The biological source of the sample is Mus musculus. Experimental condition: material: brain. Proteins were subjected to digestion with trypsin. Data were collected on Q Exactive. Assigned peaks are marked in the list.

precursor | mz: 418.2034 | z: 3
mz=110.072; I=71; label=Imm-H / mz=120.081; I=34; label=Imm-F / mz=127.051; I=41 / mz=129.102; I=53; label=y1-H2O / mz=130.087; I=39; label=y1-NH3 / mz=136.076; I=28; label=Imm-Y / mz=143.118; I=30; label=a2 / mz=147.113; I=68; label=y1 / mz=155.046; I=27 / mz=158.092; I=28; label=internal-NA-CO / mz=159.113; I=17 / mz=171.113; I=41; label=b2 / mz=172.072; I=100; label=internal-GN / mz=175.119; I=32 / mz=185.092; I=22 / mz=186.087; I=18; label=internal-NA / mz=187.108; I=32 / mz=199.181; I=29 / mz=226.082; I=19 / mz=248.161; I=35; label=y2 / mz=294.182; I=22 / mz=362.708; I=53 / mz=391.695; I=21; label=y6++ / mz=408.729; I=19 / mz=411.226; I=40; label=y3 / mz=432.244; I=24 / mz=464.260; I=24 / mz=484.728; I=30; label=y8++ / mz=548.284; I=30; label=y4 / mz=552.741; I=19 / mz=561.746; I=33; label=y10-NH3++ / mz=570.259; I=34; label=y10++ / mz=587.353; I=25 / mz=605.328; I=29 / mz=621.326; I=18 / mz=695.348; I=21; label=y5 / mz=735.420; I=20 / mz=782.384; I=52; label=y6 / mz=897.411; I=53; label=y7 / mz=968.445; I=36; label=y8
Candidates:
#1 LGNADSFHYTK: 0.99
Mods: none
Formula: C56H81N15O18
Matched intensity: 65%
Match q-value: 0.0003
Source protein: Unconventional myosin-Va (Myo5a, Q99104)
Organism: Mus musculus
Precursor neutral mass: 1251.588 Da
Stretches of unproven order: none